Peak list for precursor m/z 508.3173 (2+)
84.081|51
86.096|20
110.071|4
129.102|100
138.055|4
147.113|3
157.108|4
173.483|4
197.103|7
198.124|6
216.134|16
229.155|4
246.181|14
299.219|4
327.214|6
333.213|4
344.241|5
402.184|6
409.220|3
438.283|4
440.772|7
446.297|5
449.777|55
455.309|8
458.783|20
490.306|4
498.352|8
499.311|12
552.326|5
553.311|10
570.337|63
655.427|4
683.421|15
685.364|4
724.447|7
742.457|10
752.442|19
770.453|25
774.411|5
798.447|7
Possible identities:
1. RGIKDLSKV (99%)
Modified residues: none | Chemical formula: C44H82N14O13 | Calculated monoisotopic mass: 1014.6186 Da | Error: +1.4 ppm | Source protein: Leucine--tRNA ligase, cytoplasmic (LARS1, Q9P2J5) | Residues: 1105-1113 | Order not shown by the fragments: R1-I3
Marked peaks: y2 = 246.181, y3 = 333.213, y4 = 446.297, b3 = 327.214, b4 = 455.309, b5 = 570.337, b6 = 683.421, b7 = 770.453, b8^2 = 449.777, y2-NH3 = 229.155, b2-NH3 = 197.103, b4-NH3 = 438.283, b5-H2O = 552.326, b5-NH3 = 553.311, b7-H2O = 752.442, b8-H2O^2 = 440.772, a3 = 299.219, a6 = 655.427, a7 = 742.457, p-H2O^2 = 499.311, int. SK-H2O = 198.124, int. SK = 216.134, imm K-NH3 = 84.081, imm L/I = 86.096

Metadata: Material from Homo sapiens was analysed. Sample details: run type: fraction series; strain: SK-N-MC expressing HLA-A*02:01; material: cells; health: Ewing sarcoma; treatment: interferon gamma; dose: 100 IU/mL; time: 24 h; extract: HLA class I peptides (bb7.2 immunoprecipitation); fraction: 4. Measurement was carried out with no protease digestion. Instrument: Orbitrap Fusion (fragmentation by HCD).